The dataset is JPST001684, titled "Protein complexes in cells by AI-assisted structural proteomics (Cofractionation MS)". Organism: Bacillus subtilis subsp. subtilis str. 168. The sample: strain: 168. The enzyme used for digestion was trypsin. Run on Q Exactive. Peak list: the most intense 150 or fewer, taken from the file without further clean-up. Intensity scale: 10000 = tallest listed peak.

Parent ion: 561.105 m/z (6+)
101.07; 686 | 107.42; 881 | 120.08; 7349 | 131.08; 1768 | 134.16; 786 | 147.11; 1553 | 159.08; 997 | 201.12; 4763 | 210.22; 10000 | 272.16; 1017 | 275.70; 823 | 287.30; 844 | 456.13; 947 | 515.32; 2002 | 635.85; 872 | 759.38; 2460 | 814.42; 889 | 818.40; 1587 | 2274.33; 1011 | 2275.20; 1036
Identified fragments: 147.11 -> y1+, 515.32 -> y5+, 759.38 -> y7+, 159.08 -> b2+, 272.16 -> b3+, 131.08 -> a2+, 201.12 -> internal IS, 101.07 -> imm(Q), 120.08 -> imm(F)
Match: SAIANAEHNYEMDANNLVISQAFVDEGPTLK - low, 60%
Precursor neutral mass: 3360.586 Da